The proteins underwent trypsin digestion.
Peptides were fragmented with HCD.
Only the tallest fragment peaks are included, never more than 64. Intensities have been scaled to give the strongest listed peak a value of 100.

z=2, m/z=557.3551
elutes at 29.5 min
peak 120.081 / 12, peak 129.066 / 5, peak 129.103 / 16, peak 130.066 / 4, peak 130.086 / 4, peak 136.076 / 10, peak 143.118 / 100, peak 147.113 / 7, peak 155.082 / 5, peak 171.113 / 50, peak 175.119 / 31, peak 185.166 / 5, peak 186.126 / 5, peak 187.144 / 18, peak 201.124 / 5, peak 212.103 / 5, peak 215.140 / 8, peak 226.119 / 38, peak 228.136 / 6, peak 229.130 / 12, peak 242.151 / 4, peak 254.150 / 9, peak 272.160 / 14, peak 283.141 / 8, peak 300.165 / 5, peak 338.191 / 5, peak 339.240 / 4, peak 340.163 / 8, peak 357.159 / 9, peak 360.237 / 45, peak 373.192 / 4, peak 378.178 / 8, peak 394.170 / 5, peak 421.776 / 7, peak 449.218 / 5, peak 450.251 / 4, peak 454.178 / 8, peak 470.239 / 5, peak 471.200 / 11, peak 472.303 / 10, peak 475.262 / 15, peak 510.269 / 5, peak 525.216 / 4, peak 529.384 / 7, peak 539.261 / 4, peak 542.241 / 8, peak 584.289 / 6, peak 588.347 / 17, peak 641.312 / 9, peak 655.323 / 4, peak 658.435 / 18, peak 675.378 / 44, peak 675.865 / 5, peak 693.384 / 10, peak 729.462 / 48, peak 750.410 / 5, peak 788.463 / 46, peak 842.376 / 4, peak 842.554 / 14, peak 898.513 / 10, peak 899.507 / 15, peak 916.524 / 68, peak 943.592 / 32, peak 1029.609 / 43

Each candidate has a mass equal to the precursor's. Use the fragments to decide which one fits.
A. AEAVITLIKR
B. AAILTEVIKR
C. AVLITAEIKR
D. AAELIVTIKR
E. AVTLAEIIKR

E = AVTLAEIIKR. Count the b and y ions that match: 2 for A, 1 for B, 4 for C, 1 for D and 10 for E.

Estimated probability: 99%
Interpreted peaks: 143.118 [a2]; 171.113 [b2]; 175.119 [y1]; 254.150 [b3-H2O]; 272.160 [b3]; 421.776 [y7++]; 472.303 [y8++]; 529.384 [y4]; 658.435 [y5]; 729.462 [y6]; 842.554 [y7]; 943.592 [y8]